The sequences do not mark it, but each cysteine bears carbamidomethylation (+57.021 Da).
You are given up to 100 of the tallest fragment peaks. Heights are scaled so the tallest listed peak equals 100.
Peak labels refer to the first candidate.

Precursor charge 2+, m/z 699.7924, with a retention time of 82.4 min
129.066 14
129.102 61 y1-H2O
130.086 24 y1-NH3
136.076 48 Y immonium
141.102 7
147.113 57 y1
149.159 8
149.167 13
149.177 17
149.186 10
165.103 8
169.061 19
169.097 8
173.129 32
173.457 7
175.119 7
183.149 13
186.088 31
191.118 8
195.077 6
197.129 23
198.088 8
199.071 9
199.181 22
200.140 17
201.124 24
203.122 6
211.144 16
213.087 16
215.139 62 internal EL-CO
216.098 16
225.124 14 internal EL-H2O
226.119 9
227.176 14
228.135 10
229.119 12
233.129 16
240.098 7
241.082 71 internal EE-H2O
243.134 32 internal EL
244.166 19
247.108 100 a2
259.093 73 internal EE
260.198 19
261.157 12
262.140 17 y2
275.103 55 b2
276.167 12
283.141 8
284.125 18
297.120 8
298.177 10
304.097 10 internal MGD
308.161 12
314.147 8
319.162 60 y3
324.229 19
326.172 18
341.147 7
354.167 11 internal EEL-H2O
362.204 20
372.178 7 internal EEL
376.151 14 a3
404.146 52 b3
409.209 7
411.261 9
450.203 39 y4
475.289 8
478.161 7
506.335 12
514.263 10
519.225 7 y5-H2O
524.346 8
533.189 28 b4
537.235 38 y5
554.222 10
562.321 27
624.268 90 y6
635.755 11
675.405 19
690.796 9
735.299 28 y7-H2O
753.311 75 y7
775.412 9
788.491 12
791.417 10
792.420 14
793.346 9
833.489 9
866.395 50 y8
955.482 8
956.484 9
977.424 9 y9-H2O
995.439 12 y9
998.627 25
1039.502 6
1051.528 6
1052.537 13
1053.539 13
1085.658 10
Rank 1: (-17.03)-QYEELESSMGDK
Probability: 0.99
Calculated mass: 1397.5657 Da | Explained intensity: 56% | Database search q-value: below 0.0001 | Organism: Fusobacterium nucleatum | Measured neutral mass: 1397.570 Da | Residues whose order the peaks leave open: Q1-Y2
Likely interfering peptide: GQQSPIIISITNK [z=2] - b2 186.088, y2 261.157, b3 314.147, y3 362.204, y4 475.289, y5 562.321, y6 675.405, y7 788.491, y9 998.627, y10 1085.658

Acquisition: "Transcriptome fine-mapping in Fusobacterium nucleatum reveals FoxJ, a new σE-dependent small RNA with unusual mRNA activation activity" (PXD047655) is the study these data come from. The sample is from Fusobacterium nucleatum subsp. nucleatum ATCC 23726. Conditions of this sample: strain: ATCC 23726; material: cells; genome: NZ_CP028109.1. The digest was prepared with trypsin. MS/MS on Orbitrap Fusion, fragmentation by HCD.